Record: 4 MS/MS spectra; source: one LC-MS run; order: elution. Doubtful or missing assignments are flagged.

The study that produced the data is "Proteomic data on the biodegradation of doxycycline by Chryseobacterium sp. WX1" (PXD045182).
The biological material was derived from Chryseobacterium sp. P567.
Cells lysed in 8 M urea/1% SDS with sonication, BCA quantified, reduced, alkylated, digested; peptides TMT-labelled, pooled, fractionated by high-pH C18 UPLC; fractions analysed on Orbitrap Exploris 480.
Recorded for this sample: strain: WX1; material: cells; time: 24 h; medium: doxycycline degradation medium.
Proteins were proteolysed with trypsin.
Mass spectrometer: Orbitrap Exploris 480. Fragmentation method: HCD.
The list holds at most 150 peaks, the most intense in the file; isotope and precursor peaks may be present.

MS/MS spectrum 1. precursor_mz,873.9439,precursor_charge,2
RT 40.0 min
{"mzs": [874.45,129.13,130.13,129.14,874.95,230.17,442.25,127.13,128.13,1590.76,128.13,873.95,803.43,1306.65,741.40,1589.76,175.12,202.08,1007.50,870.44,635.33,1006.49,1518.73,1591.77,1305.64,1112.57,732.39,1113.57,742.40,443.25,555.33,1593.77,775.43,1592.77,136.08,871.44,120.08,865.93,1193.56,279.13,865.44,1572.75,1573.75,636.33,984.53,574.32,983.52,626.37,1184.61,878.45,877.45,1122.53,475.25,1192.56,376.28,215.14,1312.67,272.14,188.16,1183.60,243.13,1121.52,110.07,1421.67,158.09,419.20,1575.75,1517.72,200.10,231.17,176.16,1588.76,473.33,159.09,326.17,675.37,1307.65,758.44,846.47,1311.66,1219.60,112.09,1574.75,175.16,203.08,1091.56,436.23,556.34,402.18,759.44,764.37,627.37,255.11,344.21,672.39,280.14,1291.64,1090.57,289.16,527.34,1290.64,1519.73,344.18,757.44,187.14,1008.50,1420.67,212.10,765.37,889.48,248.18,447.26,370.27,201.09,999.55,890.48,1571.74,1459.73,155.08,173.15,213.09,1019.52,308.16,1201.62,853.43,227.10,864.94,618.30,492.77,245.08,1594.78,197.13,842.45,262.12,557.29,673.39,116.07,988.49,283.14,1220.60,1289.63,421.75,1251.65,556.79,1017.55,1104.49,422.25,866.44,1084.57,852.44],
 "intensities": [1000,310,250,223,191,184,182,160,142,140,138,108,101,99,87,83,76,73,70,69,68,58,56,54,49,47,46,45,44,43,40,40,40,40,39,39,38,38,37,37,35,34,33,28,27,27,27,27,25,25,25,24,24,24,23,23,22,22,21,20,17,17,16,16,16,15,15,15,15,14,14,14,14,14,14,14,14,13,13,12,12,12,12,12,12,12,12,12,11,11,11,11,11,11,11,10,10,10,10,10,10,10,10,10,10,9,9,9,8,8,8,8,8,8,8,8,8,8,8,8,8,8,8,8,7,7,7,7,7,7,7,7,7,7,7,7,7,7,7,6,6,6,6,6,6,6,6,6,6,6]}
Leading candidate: [TMT6plex]-PDLADELEAQFNR, 99%
Modifications: a TMT 6/10/11-plex tag on the N-terminus
Chemical formula: C73[13C]4H120N19[15N]O26
Calculated monoisotopic mass: 1745.8787 Da
Peak labels:
m/z 112.09: immonium R-NH3
m/z 120.08: immonium F
m/z 127.13: reporter
m/z 128.13: reporter
m/z 128.13: reporter
m/z 129.13: reporter
m/z 129.14: reporter
m/z 130.13: reporter
m/z 158.09: y1-NH3
m/z 175.12: y1
m/z 230.17: cleaved tag
m/z 231.17: cleaved tag isotope
m/z 272.14: y2-NH3
m/z 289.16: y2
m/z 419.20: y3-NH3
m/z 436.23: y3
m/z 442.25: b2
m/z 443.25: b2 isotope
m/z 527.34: a3
m/z 555.33: b3
m/z 556.34: b3 isotope
m/z 618.30: y5-NH3
m/z 626.37: b4
m/z 627.37: b4 isotope
m/z 635.33: y5
m/z 636.33: y5 isotope
m/z 741.40: b5
m/z 742.40: b5 isotope
m/z 764.37: y6
m/z 765.37: y6 isotope
m/z 842.45: a6
m/z 864.94: precursor-H2O++
m/z 870.44: b6
m/z 871.44: b6 isotope
m/z 873.95: precursor++
m/z 877.45: y7
m/z 878.45: y7 isotope
m/z 983.52: b7
m/z 984.53: b7 isotope
m/z 988.49: y8-H2O
m/z 1006.49: y8
m/z 1007.50: y8 isotope
m/z 1008.50: y8 2nd isotope
m/z 1084.57: a8
m/z 1104.49: y9-NH3
m/z 1112.57: b8
m/z 1113.57: b8 isotope
m/z 1121.52: y9
m/z 1183.60: b9
m/z 1184.61: b9 isotope
m/z 1192.56: y10
m/z 1305.64: y11
m/z 1311.66: b10
m/z 1420.67: y12

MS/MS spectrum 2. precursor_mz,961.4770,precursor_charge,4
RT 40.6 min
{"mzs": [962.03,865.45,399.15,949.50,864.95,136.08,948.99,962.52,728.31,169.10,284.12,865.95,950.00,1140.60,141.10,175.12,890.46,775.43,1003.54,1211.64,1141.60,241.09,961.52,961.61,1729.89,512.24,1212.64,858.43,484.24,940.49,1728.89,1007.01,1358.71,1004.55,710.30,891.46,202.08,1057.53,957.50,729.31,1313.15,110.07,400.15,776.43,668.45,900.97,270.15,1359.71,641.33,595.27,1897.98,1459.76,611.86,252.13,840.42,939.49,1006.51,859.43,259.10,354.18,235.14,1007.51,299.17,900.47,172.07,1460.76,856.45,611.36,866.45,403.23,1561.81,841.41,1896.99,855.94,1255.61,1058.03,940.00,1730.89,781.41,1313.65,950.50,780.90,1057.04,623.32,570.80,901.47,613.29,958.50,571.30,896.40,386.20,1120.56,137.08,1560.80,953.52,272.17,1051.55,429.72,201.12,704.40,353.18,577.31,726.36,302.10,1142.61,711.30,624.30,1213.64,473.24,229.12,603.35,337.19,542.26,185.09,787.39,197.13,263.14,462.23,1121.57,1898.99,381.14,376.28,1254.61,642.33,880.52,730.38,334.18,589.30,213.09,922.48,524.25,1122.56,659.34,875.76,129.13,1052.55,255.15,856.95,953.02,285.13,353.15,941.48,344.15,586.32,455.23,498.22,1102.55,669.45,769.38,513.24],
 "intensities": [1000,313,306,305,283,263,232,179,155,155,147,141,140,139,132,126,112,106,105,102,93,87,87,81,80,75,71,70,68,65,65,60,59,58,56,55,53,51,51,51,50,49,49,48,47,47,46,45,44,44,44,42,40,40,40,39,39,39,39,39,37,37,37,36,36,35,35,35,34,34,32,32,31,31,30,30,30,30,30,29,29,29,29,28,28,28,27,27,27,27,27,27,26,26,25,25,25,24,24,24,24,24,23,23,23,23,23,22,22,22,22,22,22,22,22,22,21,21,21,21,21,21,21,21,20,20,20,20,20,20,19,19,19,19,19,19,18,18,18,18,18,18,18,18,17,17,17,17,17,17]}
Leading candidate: NGSITSVQAVYVPADDLTDPAPATTFAHLDATTVLDR, 90%
Modifications: none
Chemical formula: C168H264N44O59
Calculated monoisotopic mass: 3841.9010 Da
Peak labels:
m/z 110.07: immonium H
m/z 129.13: reporter
m/z 136.08: immonium Y
m/z 137.08: immonium Y isotope
m/z 141.10: PA-CO internal
m/z 169.10: PA internal
m/z 172.07: b2
m/z 175.12: y1
m/z 185.09: DP-CO internal
m/z 197.13: VP internal
m/z 201.12: SI internal
m/z 213.09: DP internal
m/z 229.12: DL internal
m/z 235.14: VY-CO internal
m/z 241.09: b3-H2O
m/z 252.13: PAT-H2O internal
m/z 259.10: b3
m/z 263.14: VY internal
m/z 270.15: PAT internal
m/z 284.12: PAD internal
m/z 285.13: PAD internal isotope
m/z 299.17: VQA internal
m/z 302.10: ADD internal
m/z 334.18: AVY internal
m/z 337.19: PAPA internal
m/z 344.15: DDL internal
m/z 354.18: b4-H2O
m/z 386.20: y3-NH3
m/z 399.15: PADD internal
m/z 400.15: PADD internal isotope
m/z 403.23: y3
m/z 455.23: b5-H2O
m/z 462.23: QAVY internal
m/z 473.24: b5
m/z 512.24: PADDL internal
m/z 513.24: PADDL internal isotope
m/z 542.26: b6-H2O
m/z 570.80: y10++
m/z 586.32: y5-NH3
m/z 589.30: PATTFA internal
m/z 603.35: y5
m/z 613.29: PADDLT internal
m/z 641.33: b7-H2O
m/z 642.33: b7-H2O isotope
m/z 659.34: b7
m/z 704.40: y6
m/z 730.38: y13++
m/z 769.38: b8-H2O
m/z 775.43: y7
m/z 776.43: y7 isotope
m/z 780.90: y14++
m/z 781.41: y14++ isotope
m/z 787.39: b8
m/z 840.42: b9-H2O
m/z 855.94: y16-H2O++
m/z 856.45: y16-H2O++ isotope
m/z 856.95: y16-H2O++ 2nd isotope
m/z 858.43: b9
m/z 859.43: b9 isotope
m/z 864.95: y16++
m/z 865.45: y16++ isotope
m/z 865.95: y16++ 2nd isotope
m/z 866.45: y16++ 3rd isotope
m/z 890.46: y8
m/z 891.46: y8 isotope
m/z 900.47: y17++
m/z 900.97: y17++ isotope
m/z 901.47: y17++ 2nd isotope
m/z 939.49: b10-H2O
m/z 948.99: y18++
m/z 949.50: y18++ isotope
m/z 950.00: y18++ 2nd isotope
m/z 950.50: y18++ 3rd isotope
m/z 957.50: b10
m/z 958.50: b10 isotope
m/z 1003.54: y9
m/z 1004.55: y9 isotope
m/z 1006.51: y19++
m/z 1007.01: y19++ isotope
m/z 1007.51: y19++ 2nd isotope
m/z 1057.04: y20++
m/z 1057.53: y20++ isotope
m/z 1058.03: y20++ 2nd isotope
m/z 1102.55: b11-H2O
m/z 1120.56: b11
m/z 1121.57: b11 isotope
m/z 1122.56: b11 2nd isotope
m/z 1140.60: y10
m/z 1141.60: y10 isotope
m/z 1142.61: y10 2nd isotope
m/z 1211.64: y11
m/z 1212.64: y11 isotope
m/z 1213.64: y11 2nd isotope
m/z 1255.61: y24-NH3++
m/z 1358.71: y12
m/z 1359.71: y12 isotope
m/z 1459.76: y13
m/z 1460.76: y13 isotope
m/z 1560.80: y14
m/z 1561.81: y14 isotope
m/z 1728.89: y16
m/z 1729.89: y16 isotope
m/z 1730.89: y16 2nd isotope
m/z 1896.99: y18
m/z 1897.98: y18 isotope
m/z 1898.99: y18 2nd isotope

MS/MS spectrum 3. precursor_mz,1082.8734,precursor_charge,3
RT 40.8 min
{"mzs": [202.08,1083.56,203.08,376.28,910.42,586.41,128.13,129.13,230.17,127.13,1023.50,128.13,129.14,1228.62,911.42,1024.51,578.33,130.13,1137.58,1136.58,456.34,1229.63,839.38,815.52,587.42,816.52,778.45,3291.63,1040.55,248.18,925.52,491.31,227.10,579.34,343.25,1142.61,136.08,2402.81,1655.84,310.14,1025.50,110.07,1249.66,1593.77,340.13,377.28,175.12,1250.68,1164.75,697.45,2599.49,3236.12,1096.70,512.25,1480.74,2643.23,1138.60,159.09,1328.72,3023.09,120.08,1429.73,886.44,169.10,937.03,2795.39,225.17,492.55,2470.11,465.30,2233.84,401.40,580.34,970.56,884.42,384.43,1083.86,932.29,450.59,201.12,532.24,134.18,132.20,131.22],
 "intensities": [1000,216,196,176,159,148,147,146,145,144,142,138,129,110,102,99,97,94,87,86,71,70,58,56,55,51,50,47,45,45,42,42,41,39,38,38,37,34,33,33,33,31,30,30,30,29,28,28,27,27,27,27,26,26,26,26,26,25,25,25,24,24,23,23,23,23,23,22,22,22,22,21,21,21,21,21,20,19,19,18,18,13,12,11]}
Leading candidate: [TMT6plex]-EMGYEAIIINN[Deamidated]NPETVSTDFSISDK[TMT6plex], 30%; or [TMT6plex]-EMGYEAIIINNN[Deamidated]PETVSTDFSISDK[TMT6plex], 30%; or [TMT6plex]-EMGYEAIIIN[Deamidated]NNPETVSTDFSISDK[TMT6plex], 30%
Peak labels (best match):
m/z 120.08: immonium F
m/z 127.13: reporter
m/z 128.13: reporter
m/z 128.13: reporter
m/z 129.13: reporter
m/z 129.14: reporter
m/z 130.13: reporter
m/z 136.08: immonium Y
m/z 230.17: cleaved tag
m/z 376.28: y1
m/z 377.28: y1 isotope
m/z 491.31: y2
m/z 578.33: y3
m/z 579.34: y3 isotope
m/z 580.34: y3 2nd isotope
m/z 778.45: y5
m/z 839.38: b5
m/z 910.42: b6
m/z 911.42: b6 isotope
m/z 925.52: y6
m/z 1023.50: b7
m/z 1024.51: b7 isotope
m/z 1040.55: y7
m/z 1136.58: b8
m/z 1137.58: b8 isotope
m/z 1228.62: y9
m/z 1229.63: y9 isotope
m/z 1249.66: b9

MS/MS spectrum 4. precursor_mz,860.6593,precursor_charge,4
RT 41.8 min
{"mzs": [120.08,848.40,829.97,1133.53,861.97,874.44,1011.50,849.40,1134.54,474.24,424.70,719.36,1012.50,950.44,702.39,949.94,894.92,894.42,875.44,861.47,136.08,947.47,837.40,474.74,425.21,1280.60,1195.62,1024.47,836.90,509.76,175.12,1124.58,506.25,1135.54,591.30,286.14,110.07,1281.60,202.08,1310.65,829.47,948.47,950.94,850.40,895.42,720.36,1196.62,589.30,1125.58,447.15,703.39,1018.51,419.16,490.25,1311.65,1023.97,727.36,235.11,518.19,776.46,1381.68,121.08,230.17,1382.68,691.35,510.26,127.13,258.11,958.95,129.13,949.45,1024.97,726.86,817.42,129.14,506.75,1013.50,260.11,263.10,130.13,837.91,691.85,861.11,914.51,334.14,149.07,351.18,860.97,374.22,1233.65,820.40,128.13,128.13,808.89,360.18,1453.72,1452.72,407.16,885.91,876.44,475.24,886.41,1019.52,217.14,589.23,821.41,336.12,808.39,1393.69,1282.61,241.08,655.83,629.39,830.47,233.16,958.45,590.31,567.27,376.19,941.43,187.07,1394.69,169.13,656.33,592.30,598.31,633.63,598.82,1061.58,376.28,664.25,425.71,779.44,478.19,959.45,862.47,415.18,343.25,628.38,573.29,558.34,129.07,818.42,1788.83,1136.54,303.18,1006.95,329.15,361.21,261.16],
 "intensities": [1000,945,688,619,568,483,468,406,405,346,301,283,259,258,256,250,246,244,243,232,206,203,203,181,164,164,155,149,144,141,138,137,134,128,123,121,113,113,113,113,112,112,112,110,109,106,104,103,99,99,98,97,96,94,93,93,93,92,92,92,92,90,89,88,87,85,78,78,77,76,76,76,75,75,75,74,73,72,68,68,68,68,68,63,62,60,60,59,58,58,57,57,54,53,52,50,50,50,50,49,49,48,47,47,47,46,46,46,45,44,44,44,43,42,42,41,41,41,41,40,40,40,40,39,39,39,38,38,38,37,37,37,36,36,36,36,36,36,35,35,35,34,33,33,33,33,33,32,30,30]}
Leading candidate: [TMT6plex]-METQEVADFLMQN[Deamidated]GYAADALHGDLSQAQR, 90%
Modifications: a TMT 6/10/11-plex tag on the N-terminus and deamidation on N13
Chemical formula: C143[13C]4H228N39[15N]O51S2
Calculated monoisotopic mass: 3438.6023 Da
Peak labels:
m/z 110.07: immonium H
m/z 120.08: immonium F
m/z 121.08: immonium F isotope
m/z 127.13: reporter
m/z 128.13: reporter
m/z 128.13: reporter
m/z 129.13: reporter
m/z 129.14: reporter
m/z 130.13: reporter
m/z 136.08: immonium Y
m/z 175.12: y1
m/z 187.07: AD internal
m/z 230.17: cleaved tag
m/z 233.16: FL-CO internal
m/z 235.11: YA internal
m/z 258.11: QE internal
m/z 260.11: MQ internal
m/z 261.16: FL internal
m/z 263.10: DF internal
m/z 286.14: VAD internal
m/z 303.18: y2
m/z 329.15: AADA internal
m/z 334.14: ADF internal
m/z 336.12: N[Deamidated]GY internal
m/z 361.21: b1
m/z 374.22: y3
m/z 376.19: DFL internal
m/z 407.16: N[Deamidated]GYA internal
m/z 415.18: EVAD internal
m/z 490.25: b2
m/z 506.25: y9++
m/z 506.75: y9++ isotope
m/z 573.29: b3-H2O
m/z 589.30: y5
m/z 590.31: y5 isotope
m/z 591.30: b3
m/z 592.30: b3 isotope
m/z 598.31: y11++
m/z 598.82: y11++ isotope
m/z 655.83: y12++
m/z 656.33: y12++ isotope
m/z 691.35: y13++
m/z 691.85: y13++ isotope
m/z 702.39: y6
m/z 703.39: y6 isotope
m/z 719.36: b4
m/z 720.36: b4 isotope
m/z 726.86: y14++
m/z 727.36: y14++ isotope
m/z 808.39: y15++
m/z 808.89: y15++ isotope
m/z 817.42: y7
m/z 818.42: y7 isotope
m/z 820.40: a5
m/z 821.41: a5 isotope
m/z 836.90: y16++
m/z 837.40: y16++ isotope
m/z 837.91: y16++ 2nd isotope
m/z 848.40: b5
m/z 849.40: b5 isotope
m/z 850.40: b5 2nd isotope
m/z 874.44: y8
m/z 875.44: y8 isotope
m/z 876.44: y8 2nd isotope
m/z 885.91: y17-NH3++
m/z 886.41: y17-NH3++ isotope
m/z 894.42: y17++
m/z 894.92: y17++ isotope
m/z 895.42: y17++ 2nd isotope
m/z 947.47: b6
m/z 948.47: b6 isotope
m/z 949.45: y18-H2O++
m/z 949.94: y18-NH3++
m/z 950.44: y18-NH3++ isotope
m/z 950.94: y18-NH3++ 2nd isotope
m/z 958.45: y18++
m/z 958.95: y18++ isotope
m/z 959.45: y18++ 2nd isotope
m/z 1011.50: y9
m/z 1012.50: y9 isotope
m/z 1013.50: y9 2nd isotope
m/z 1018.51: b7
m/z 1019.52: b7 isotope
m/z 1023.97: y19++
m/z 1024.47: y19++ isotope
m/z 1024.97: y19++ 2nd isotope
m/z 1124.58: y10
m/z 1125.58: y10 isotope
m/z 1133.53: b8
m/z 1134.54: b8 isotope
m/z 1135.54: b8 2nd isotope
m/z 1136.54: b8 3rd isotope
m/z 1195.62: y11
m/z 1196.62: y11 isotope
m/z 1280.60: b9
m/z 1281.60: b9 isotope
m/z 1282.61: b9 2nd isotope
m/z 1310.65: y12
m/z 1311.65: y12 isotope
m/z 1381.68: y13
m/z 1382.68: y13 isotope
m/z 1393.69: b10
m/z 1394.69: b10 isotope
m/z 1452.72: y14
m/z 1453.72: y14 isotope